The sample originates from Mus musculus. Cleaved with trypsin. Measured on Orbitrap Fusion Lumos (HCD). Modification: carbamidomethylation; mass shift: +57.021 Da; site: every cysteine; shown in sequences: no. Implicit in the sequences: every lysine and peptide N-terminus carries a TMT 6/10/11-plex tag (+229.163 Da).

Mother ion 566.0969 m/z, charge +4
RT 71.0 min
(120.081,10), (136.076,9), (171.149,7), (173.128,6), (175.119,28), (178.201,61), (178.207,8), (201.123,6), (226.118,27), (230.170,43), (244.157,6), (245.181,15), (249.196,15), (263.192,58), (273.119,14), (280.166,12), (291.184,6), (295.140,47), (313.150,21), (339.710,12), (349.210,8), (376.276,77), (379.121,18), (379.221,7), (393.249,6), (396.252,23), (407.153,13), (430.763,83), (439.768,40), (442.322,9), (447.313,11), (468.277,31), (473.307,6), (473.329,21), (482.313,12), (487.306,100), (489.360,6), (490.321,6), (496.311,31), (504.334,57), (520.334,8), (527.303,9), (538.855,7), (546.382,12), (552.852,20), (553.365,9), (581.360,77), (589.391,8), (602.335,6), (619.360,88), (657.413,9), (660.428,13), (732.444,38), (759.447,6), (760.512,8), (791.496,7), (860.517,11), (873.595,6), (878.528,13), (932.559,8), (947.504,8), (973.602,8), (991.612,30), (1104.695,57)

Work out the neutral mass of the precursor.
2260.358 Da, from (m/z − 1.00728) × 4.

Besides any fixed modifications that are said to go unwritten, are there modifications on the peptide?
No, none.

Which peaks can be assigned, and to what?
y1 +K (376.276) | y2 +Q (504.334) | y3 +D (619.360) | y4 +L (732.444) | y6 +SL (932.559) | b2 +TH (468.277) | b3 +L (581.360) | b3^2 (291.184) | b4^2 +P (339.710) | b5 +L (791.496) | b5^2 (396.252) | b6 +S (878.528) | b6^2 (439.768) | b7 +L (991.612) | b7^2 (496.311) | b8 +L (1104.695) | b8^2 (552.852) | y2-17 (487.306) | y2-17^2 (244.157) | y3-17 (602.335) | b6-18 (860.517) | b6-18^2 (430.763) | b7-18 (973.602) | a3 (553.365) | internal LS-28 (173.128) | internal LS (201.123) | internal PQ (226.118) | internal PQS-18 (295.140) | internal PQS (313.150) | cleaved tag (230.170)

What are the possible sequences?
THLPLSLLPQSLLDQK [99%]

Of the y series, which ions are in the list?
y1, y2, y3, y4 and y6.

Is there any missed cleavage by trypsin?
None present.

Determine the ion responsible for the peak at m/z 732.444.
At m/z 732.444: y4, corresponding to the last 4 residues (LDQK), charge 1+.

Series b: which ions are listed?
b2, b3, b4, b5, b6, b7 and b8.